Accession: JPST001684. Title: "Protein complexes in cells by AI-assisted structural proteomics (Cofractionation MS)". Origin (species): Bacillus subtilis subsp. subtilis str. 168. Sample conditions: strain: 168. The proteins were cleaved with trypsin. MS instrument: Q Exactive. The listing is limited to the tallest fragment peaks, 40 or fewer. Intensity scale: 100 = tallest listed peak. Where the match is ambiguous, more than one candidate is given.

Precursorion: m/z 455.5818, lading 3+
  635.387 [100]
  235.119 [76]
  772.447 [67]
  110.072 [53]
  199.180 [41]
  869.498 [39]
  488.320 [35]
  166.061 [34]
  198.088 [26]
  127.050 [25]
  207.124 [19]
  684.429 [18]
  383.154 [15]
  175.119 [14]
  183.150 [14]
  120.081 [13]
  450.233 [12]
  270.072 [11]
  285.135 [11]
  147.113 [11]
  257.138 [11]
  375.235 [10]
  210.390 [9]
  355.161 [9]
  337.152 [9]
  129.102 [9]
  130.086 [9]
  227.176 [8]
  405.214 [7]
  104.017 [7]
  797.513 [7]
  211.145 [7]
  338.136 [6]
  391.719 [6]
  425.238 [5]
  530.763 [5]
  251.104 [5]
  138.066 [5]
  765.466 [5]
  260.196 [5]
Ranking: {"N[Ammonia-loss]GDLLPHFITVR": "moderate"}
Precursor neutral mass: 1363.724 Da
Fragment annotation: imm(H) 110.072, imm(F) 120.081, a2 127.050, y1 175.119, internal LP-CO 183.150, internal LL-CO 199.180, internal PH-CO 207.124, internal LP 211.145, internal LL 227.176, internal PH 235.119, internal HF-CO 257.138, b3 270.072, internal HF 285.135, a4 355.161, y3 375.235, b4 383.154, y4 488.320, y5 635.387, y6 772.447, y7 869.498